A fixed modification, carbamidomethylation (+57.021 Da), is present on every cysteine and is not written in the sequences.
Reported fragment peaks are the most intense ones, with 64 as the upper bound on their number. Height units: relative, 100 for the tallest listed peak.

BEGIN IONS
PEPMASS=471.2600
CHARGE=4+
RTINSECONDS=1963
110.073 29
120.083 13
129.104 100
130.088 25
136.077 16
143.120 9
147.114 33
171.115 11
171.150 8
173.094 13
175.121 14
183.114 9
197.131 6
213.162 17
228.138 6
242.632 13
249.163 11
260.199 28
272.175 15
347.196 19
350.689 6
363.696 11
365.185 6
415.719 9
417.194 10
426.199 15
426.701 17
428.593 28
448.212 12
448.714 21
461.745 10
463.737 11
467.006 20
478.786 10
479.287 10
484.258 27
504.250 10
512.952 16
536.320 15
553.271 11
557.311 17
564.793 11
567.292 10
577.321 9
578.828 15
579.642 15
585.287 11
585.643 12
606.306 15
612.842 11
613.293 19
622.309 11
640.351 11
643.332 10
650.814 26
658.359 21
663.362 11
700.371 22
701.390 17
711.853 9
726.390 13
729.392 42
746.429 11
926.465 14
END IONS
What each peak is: {"110.073": "imm. H", "129.104": "y1-H2O", "130.088": "y1-NH3", "147.114": "y1", "242.632": "y4 2+", "347.196": "y3", "363.696": "y6 2+", "463.737": "y8 2+", "467.006": "p-NH3 4+", "478.786": "b9 2+", "479.287": "b9 2+ isotope", "484.258": "y4", "557.311": "b5", "577.321": "y10 2+", "578.828": "b11 2+", "612.842": "y11 2+", "613.293": "y5", "640.351": "b6-H2O", "658.359": "b6", "663.362": "y12 2+", "726.390": "y6", "729.392": "b7", "926.465": "y8"}
Likeliest peptide: VRVDSTAKVAEIEHAEK (0.99)
Elemental formula: C80H136N24O28; Monoisotopic mass: 1880.9956 Da; Bonds covered: 9 of 16; Protein match: T-complex protein 1 subunit beta (CCT2, P78371); Precursor neutral mass: 1881.011 Da; Order taken from the database: V1-S5, K8-V9, A10-E11, A15-E16

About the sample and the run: This one is from Homo sapiens. The digest was prepared with trypsin. Spectra were acquired by HCD fragmentation.